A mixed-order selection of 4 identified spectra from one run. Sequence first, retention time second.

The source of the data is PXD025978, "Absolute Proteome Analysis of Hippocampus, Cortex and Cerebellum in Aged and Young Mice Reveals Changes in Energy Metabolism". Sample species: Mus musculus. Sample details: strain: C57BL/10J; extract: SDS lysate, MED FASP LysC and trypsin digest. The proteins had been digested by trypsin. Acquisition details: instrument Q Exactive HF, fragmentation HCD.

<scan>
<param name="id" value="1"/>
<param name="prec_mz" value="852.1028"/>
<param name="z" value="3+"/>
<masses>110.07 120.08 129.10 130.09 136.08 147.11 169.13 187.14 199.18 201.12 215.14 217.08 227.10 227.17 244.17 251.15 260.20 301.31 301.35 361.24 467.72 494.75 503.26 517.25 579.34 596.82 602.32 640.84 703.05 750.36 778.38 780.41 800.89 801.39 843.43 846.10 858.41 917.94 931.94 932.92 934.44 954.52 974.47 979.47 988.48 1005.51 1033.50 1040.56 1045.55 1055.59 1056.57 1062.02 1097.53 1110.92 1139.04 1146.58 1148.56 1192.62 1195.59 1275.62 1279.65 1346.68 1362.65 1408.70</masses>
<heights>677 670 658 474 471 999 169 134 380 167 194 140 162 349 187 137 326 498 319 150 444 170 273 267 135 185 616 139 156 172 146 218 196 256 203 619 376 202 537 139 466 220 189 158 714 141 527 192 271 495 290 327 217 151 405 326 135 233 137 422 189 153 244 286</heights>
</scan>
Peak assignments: {"147.11": "y1", "988.48": "b17++", "110.07": "imm H", "120.08": "imm F", "129.10": "y1-H2O", "846.10": "precursor-H2O+++", "931.94": "b16++", "1033.50": "b9", "1055.59": "y9", "130.09": "y1-NH3", "136.08": "imm Y", "934.44": "b8", "467.72": "b8++", "1275.62": "b11", "1139.04": "b20-H2O++", "858.41": "b15++", "1062.02": "b18++", "1146.58": "b10", "260.20": "y2", "1408.70": "y12", "517.25": "b9++", "801.39": "b14++ isotope", "1362.65": "b12", "1192.62": "y10", "954.52": "y8", "1097.53": "b19++", "800.89": "b14++", "215.14": "int. TI", "1279.65": "y11", "596.82": "y10++", "750.36": "b13++", "979.47": "b17-H2O++", "361.24": "y3", "1005.51": "a9", "217.08": "b2", "1195.59": "b21-H2O++", "579.34": "y5", "187.14": "int. TI-CO"}
Sequences that fit:
1) SEGRYLNNVIESHTDFIFATIK | 99%
Recorded at 96.5 min

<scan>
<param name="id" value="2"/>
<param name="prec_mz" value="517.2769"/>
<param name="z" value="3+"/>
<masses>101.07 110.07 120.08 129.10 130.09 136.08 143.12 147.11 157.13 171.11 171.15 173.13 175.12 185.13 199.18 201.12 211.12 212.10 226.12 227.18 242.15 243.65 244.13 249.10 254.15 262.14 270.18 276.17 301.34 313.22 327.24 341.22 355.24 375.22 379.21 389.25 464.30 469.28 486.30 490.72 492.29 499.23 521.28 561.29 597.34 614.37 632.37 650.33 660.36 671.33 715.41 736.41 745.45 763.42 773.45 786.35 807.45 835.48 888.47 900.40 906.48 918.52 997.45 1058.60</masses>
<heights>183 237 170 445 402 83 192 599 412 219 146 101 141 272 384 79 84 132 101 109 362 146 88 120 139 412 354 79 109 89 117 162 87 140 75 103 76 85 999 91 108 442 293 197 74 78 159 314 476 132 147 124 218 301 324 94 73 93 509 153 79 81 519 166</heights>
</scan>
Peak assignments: {"147.11": "y1", "997.45": "y9", "129.10": "y1-H2O", "499.23": "y9++", "157.13": "a2", "130.09": "y1-NH3", "242.15": "b3", "270.18": "int. GIV", "185.13": "b2", "110.07": "imm H", "341.22": "int. AGIV", "900.40": "y8", "671.33": "y6", "327.24": "a4", "786.35": "y7", "490.72": "y9-NH3++", "355.24": "b4"}
Sequences that fit:
1) LAGIVVPNDGNCHLK | 99%
Looks chimeric with: LLQHPFVTQPLTR [z=3] - y1 175.12, b2 227.18, y2 276.17, y3 389.25, y4 486.30, b4 492.29, y6 715.41, b6 736.41, b7 835.48, y9 1058.60
Recorded at 63.5 min

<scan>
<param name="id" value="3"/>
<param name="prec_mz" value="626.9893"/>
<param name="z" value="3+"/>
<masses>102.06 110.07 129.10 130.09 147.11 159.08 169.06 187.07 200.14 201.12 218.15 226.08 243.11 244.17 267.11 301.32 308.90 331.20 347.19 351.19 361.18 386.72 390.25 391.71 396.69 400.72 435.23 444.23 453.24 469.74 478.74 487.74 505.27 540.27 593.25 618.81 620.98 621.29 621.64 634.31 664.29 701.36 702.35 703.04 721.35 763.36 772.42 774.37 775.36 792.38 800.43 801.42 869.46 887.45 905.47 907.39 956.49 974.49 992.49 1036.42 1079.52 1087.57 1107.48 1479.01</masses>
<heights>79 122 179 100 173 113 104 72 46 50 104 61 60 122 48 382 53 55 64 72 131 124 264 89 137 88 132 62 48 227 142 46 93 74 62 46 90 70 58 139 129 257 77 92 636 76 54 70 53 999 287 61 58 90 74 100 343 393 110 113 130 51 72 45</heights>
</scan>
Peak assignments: {"792.38": "y7", "721.35": "y6", "974.49": "b10", "956.49": "b10-H2O", "800.43": "b8", "390.25": "y3", "701.36": "b7", "129.10": "y1-H2O", "147.11": "y1", "478.74": "b10-H2O++", "634.31": "y5", "396.69": "y7++", "435.23": "b9-H2O++", "361.18": "y6++", "1079.52": "y10", "159.08": "a2", "992.49": "y9", "169.06": "b2-H2O", "130.09": "y1-NH3", "505.27": "y4", "620.98": "precursor-H2O+++", "887.45": "b9", "391.71": "b8-H2O++", "400.72": "b8++", "102.06": "a1", "905.47": "y8", "540.27": "y10++", "187.07": "b2", "351.19": "b7++", "774.37": "y7-H2O", "444.23": "b9++", "869.46": "b9-H2O", "775.36": "y7-NH3", "1087.57": "b11", "201.12": "int. VT", "453.24": "y8++", "487.74": "b10++"}
Sequences that fit:
1) EGRVTTGVSSIASEDSRK | 99%
Recorded at 30.2 min

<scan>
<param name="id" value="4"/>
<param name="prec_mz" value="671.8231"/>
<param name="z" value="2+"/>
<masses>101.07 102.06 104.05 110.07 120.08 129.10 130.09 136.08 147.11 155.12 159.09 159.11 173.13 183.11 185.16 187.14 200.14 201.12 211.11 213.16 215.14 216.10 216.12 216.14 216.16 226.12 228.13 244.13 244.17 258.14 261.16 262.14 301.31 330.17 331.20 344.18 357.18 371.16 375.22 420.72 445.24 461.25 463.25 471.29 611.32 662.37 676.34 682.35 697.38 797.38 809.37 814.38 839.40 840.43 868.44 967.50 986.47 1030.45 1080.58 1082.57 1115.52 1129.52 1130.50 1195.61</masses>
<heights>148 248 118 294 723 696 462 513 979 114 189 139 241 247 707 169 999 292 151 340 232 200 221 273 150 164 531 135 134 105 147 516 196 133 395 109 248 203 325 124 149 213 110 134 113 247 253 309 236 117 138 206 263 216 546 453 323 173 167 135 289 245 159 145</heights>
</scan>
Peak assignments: {"200.14": "a2", "147.11": "y1", "120.08": "imm F", "129.10": "y1-H2O", "228.13": "b2", "136.08": "imm Y", "130.09": "y1-NH3", "986.47": "y7", "1115.52": "y8", "839.40": "y6", "676.34": "y5", "357.18": "b3", "102.06": "imm E", "461.25": "y3", "159.09": "imm W", "211.11": "b2-NH3", "101.07": "imm Q", "258.14": "y2-NH3"}
Sequences that fit:
1) NLEFYSQWQK | 99%
Recorded at 72.5 min